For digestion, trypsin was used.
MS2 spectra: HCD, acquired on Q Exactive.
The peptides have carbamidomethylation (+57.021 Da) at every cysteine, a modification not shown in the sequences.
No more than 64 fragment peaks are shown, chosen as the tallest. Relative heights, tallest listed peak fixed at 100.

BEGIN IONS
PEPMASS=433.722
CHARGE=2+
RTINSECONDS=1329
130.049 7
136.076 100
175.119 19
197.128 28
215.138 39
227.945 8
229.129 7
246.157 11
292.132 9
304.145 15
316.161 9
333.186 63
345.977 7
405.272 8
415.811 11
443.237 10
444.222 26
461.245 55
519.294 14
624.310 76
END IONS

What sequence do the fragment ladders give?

Neutral mass 865.429 Da (precursor m/z 433.722, 2+).

y-ion ladder, read starting at the C-terminus, from H2O plus a proton (19.018):
y1 175.119: +156.101 = R
y2 246.157: +71.038 = A
y3 333.186: +87.029 = S
y4 461.245: +128.059 = Q
y5 624.310: +163.065 = Y
Remainder from the last y ion to MH+: 242.13 = a gap (could be E + L/I, or K + N, in either order)

What the steps support is [gap 242.13]YQSAR; they leave the rest open.

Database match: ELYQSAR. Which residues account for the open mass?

The gap of 242.13 is EL, calculated 242.127.
Whole peptide: calculated 865.429 Da, measured 865.429.

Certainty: confident
Fragment annotation:
ion	m/z
Y immonium	136.076
y1	175.119
a2	215.138
y2-NH3	229.129
y2	246.157
y5-NH3 2+	304.145
y3-NH3	316.161
y3	333.186
y4-H2O	443.237
y4-NH3	444.222
y4	461.245
y5	624.310